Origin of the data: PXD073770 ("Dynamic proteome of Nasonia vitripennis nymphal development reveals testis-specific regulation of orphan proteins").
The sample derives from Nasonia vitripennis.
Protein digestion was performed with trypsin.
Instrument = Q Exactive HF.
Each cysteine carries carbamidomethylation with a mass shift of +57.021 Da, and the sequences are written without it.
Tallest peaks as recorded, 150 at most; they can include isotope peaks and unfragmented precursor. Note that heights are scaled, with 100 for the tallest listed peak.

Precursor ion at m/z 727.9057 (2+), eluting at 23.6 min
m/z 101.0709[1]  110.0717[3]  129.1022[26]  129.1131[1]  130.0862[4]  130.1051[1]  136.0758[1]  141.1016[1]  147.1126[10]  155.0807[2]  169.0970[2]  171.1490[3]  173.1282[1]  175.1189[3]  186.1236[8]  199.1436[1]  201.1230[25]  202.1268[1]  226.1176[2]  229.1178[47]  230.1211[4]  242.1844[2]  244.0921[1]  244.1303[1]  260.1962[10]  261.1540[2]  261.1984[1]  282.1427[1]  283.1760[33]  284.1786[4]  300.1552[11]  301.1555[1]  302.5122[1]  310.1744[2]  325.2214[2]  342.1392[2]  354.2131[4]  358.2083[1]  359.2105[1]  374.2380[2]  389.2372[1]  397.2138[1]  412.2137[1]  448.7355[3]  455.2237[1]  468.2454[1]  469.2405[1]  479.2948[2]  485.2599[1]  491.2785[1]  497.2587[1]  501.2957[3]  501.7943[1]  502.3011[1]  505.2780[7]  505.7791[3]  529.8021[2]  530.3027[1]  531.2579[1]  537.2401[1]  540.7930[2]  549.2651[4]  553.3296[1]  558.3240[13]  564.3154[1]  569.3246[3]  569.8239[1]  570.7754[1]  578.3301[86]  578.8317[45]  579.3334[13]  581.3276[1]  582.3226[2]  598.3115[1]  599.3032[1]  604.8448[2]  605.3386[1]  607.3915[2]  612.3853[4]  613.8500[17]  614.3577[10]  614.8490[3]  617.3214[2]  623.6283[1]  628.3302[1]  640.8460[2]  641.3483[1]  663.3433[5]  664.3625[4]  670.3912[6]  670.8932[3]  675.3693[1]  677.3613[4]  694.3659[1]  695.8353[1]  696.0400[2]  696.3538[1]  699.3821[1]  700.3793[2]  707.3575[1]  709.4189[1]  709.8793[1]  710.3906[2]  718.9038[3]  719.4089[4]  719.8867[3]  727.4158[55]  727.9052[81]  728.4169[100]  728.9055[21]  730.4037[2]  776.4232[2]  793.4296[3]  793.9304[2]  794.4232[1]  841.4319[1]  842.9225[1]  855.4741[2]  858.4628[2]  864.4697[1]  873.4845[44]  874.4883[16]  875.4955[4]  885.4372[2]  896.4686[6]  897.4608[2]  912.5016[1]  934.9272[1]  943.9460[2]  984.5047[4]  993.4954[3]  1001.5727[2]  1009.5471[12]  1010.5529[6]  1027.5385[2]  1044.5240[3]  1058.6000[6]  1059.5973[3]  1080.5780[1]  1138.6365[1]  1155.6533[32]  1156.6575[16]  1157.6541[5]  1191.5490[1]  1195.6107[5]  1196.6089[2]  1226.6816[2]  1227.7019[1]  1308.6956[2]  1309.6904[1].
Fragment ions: y1-18 at 129.1022 | y1-17 at 130.0862 | y1-18 M+1 at 130.1051 | int AP-28 at 141.1016 | y1 at 147.1126 | int PG at 155.0807 | int AP at 169.0970 | int GK at 186.1236 | a2 at 201.1230 | a2 M+1 at 202.1268 | int APG at 226.1176 | b2 at 229.1178 | b2 M+1 at 230.1211 | y2-18 at 242.1844 | y2 at 260.1962 | y2 M+1 at 261.1984 | b3-18 at 282.1427 | int PGK at 283.1760 | int PGK M+1 at 284.1786 | b3 at 300.1552 | b3 M+1 at 301.1555 | int KPV at 325.2214 | int APGK at 354.2131 | y3 at 389.2372 | int PGKPV at 479.2948 | y8^2+ at 501.2957 | y8^2+ M+1 at 501.7943 | y9^2+ at 529.8021 | y9^2+ M+1 at 530.3027 | y4-18 at 531.2579 | y4 at 549.2651 | b6-18 at 564.3154 | y10-18^2+ at 569.3246 | y10-18^2+ M+1 at 569.8239 | y10^2+ at 578.3301 | y10^2+ M+1 at 578.8317 | y10^2+ M+2 at 579.3334 | b6 at 582.3226 | b11^2+ at 598.3115 | y11-18^2+ at 604.8448 | y11-17^2+ at 605.3386 | int PGKPVK at 607.3915 | y11^2+ at 613.8500 | y12^2+ at 670.3912 | y12^2+ M+1 at 670.8932 | y5 at 677.3613 | p-18^2+ at 718.9038 | p-18^2+ M+1 at 719.4089 | p^2+ at 727.9052 | y7-18 at 855.4741 | y7 at 873.4845 | y7 M+1 at 874.4883 | y7 M+2 at 875.4955 | y8 at 1001.5727 | y9 at 1058.6000 | y9 M+1 at 1059.5973 | y10-17 at 1138.6365 | y10 at 1155.6533 | y10 M+1 at 1156.6575 | y10 M+2 at 1157.6541 | b11 at 1195.6107 | b11 M+1 at 1196.6089 | y11 at 1226.6816 | b12 at 1308.6956 | b12 M+1 at 1309.6904
Possible identities:
- DLAPGKPVKCEIK, probability 0.99
Calculated mass: 1453.7963 Da | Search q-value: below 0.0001 | Order not fixed by the main ion series: P7-V8
Apparently also in the isolation window: KKHNDAVAEM(ox)GEQIDQLNK (3+, m/z 728.70): y2 at 261.1540 | y3 at 374.2380 | y4 at 502.3011 | y5 at 617.3214 | b6 at 694.3659 | y6 at 730.4037 | b7 at 793.4296 | y7 at 858.4628 | b8 at 864.4697 | y9 at 1044.5240